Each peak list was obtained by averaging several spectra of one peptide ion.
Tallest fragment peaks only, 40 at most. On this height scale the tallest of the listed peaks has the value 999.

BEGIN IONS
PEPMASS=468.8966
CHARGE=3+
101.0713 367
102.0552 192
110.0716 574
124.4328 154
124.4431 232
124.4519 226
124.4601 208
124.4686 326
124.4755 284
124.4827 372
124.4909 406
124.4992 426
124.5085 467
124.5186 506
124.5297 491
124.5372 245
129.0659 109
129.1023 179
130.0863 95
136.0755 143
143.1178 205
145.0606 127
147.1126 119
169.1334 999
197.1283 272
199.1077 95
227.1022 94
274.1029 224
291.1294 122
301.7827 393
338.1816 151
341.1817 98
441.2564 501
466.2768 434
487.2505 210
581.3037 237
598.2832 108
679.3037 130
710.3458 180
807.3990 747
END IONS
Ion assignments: 101.0713 = imm. Q | 102.0552 = imm. E | 129.1023 = y1-H2O | 130.0863 = y1-NH3 | 136.0755 = imm. Y | 147.1126 = y1 | 169.1334 = a2 | 197.1283 = b2 | 274.1029 = internal SGE | 341.1817 = b4 | 466.2768 = y3 | 581.3037 = y4 | 598.2832 = b6 | 710.3458 = y5 | 807.3990 = y6
First choice: PVSGEQPEDYRK - near certain, 99%
Formula: C60H93N17O22 | Monoisotopic mass: 1403.6681 Da | Backbone bonds with an ion: 7 of 11 | Taxon: Escherichia coli | Order not fixed by the main ion series: P1-V2, S3-G4, E5-Q6, Y10-R11

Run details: Species sampled: Escherichia coli. Spectra were acquired by HCD fragmentation.